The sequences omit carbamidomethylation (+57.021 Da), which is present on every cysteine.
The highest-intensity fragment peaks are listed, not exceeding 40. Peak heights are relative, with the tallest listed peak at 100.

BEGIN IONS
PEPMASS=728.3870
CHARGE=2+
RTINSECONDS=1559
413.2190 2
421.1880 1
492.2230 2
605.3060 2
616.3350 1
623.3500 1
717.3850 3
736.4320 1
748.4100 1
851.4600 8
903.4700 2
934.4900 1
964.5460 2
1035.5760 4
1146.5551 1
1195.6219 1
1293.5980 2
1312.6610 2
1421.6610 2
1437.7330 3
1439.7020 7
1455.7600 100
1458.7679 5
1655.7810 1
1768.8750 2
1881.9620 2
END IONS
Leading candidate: [Formyl]-DRLPLLDIACNK
How sure: moderate, 70%
Alternatives: n/a
Peak assignments: p = 1455.7600; b7 = 851.4600; b9 = 1035.5760; y5 = 605.3060; b8 = 964.5460; y4 = 492.2230; b3 = 413.2190; b6 = 736.4320; y3 = 421.1880; b5 = 623.3500; b10 = 1195.6219

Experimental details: The sample was sourced from Mus musculus. Brain tissue sonicated in urea/SDS lysis buffer, lipid and nucleic acid removal, pre-clearing, enrichment of azide-labelled proteins on DBCO agarose beads, digestion, desalting; nanoElute C18 25 cm, 32 min gradient, timsTOF Pro DDA-PASEF. Experimental condition: extract: BONCAT-labelled protein enrichment (DBCO beads). Proteins were cut into peptides with trypsin. Instrument used: timsTOF Pro.